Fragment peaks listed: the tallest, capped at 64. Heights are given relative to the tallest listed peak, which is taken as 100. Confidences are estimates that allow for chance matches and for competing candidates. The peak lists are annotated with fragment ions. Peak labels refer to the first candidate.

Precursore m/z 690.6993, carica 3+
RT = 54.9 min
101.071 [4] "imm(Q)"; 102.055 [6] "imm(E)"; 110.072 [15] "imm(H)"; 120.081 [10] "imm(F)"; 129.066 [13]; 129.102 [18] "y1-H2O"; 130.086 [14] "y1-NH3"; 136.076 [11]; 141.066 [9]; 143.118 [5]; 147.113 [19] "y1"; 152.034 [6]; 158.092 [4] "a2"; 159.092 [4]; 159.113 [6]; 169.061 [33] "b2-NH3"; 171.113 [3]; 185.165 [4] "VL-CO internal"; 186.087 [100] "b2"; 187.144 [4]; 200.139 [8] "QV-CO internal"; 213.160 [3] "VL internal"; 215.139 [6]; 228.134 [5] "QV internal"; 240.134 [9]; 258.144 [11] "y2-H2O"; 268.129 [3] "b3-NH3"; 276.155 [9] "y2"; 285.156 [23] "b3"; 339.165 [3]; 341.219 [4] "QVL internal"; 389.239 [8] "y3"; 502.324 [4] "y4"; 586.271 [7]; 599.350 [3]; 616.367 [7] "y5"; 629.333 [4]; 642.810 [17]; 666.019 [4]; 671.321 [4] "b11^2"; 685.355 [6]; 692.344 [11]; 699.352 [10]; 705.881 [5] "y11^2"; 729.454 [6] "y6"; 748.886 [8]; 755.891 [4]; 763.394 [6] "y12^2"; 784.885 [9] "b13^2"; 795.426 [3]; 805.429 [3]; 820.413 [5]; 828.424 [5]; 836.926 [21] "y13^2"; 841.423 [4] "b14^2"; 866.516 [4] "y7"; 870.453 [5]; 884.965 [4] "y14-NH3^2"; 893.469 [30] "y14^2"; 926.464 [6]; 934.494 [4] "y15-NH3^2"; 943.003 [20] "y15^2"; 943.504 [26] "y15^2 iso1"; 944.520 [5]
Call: GQVLFDRVC(+57.02)EHLNLLEK
Est. probability: 99%
Competing matches: -
PTMs: carbamidomethylation on C9
Formula: C91H148N26O27S
Error: +1.6 ppm
Bond coverage: 12 of 16
Protein's organism: Mus musculus
Order not fixed by the main ion series: G1-Q2, R7-E10

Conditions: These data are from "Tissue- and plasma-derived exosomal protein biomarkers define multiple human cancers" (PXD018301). Species in the dataset: Homo sapiens and Mus musculus. The sample: strain: 4T1 (breast cancer cell line); material: exosomes from cell culture supernatant; extract: sequential ultracentrifugation, tryptic digest. Digestion: trypsin. Fragmentation was carried out by HCD.